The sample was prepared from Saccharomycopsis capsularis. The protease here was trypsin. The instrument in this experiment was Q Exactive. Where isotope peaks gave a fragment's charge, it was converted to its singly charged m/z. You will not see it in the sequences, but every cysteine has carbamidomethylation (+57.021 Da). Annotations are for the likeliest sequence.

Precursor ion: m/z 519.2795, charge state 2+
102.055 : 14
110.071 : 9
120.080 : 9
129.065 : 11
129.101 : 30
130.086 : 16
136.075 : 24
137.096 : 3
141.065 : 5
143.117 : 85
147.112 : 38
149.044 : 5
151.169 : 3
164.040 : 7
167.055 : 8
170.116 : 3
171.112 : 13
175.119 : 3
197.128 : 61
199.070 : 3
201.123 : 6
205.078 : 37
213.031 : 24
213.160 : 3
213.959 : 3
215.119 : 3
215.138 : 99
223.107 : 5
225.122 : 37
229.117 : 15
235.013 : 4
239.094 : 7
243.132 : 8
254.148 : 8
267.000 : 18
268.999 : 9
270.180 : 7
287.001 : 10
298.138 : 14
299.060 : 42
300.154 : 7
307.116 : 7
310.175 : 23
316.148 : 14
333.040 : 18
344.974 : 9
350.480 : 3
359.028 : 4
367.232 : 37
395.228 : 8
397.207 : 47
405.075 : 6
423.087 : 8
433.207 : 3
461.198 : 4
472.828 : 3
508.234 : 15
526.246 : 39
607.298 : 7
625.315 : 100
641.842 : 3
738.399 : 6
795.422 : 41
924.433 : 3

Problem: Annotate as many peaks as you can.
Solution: 102.055 -> a1, 129.101 -> y1-H2O, 130.086 -> y1-NH3, 136.075 -> imm(Y), 143.117 -> internal LG-CO, 147.112 -> y1, 171.112 -> internal LG, 201.123 -> internal VE-CO, 213.160 -> internal IV, 215.138 -> a2, 225.122 -> b2-H2O, 229.117 -> internal VE, 243.132 -> b2, 270.180 -> internal GIV, 298.138 -> internal VES-H2O, 300.154 -> b3, 310.175 -> y2, 316.148 -> internal VES, 395.228 -> b4-H2O, 397.207 -> y3, 508.234 -> y4-H2O, 526.246 -> y4, 607.298 -> y5-H2O, 625.315 -> y5, 738.399 -> y6, 795.422 -> y7

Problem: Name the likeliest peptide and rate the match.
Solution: {"ELGIVESYK": "confident"}

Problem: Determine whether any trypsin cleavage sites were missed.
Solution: There are none.